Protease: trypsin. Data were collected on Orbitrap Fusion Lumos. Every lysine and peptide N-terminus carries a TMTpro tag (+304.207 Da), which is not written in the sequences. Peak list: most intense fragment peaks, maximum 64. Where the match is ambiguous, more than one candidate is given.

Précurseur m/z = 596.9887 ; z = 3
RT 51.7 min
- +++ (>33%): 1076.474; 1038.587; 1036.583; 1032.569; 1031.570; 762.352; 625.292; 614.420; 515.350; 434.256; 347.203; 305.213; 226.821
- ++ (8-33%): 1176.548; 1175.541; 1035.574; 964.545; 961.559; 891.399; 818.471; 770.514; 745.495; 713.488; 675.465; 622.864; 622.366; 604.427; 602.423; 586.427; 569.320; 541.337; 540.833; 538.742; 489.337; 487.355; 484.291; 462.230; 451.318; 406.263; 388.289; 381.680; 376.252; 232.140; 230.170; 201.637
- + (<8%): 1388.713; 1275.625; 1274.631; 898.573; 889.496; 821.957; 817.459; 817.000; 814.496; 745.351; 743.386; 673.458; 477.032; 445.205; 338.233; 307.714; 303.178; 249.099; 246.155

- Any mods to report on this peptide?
  Nope.

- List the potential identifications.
  PLVVGQEHYDTAR
P(correct): 99%

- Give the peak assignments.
  m/z 515.350: b2
m/z 614.420: b3
m/z 625.292: y5
m/z 1076.474: y9
m/z 347.203: y3
m/z 305.213: whole tag
m/z 762.352: y6
m/z 381.680: y6^2
m/z 487.355: a2
m/z 713.488: b4
m/z 462.230: y4
m/z 1176.548: y10 M+1
m/z 1175.541: y10
m/z 891.399: y7
m/z 586.427: a3
m/z 770.514: b5
m/z 538.742: y9^2
m/z 898.573: b6
m/z 445.205: y4-NH3
m/z 246.155: y2

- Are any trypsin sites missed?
  None present.

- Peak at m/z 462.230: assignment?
  The peak at m/z 462.230 is assigned to y4, which represents the last 4 residues (DTAR), charge 1+.

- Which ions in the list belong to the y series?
  y2, y3, y4, y5, y6, y7, y9 and y10.

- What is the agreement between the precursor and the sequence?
  Calculated m/z: 596.9903; error: -2.7 ppm.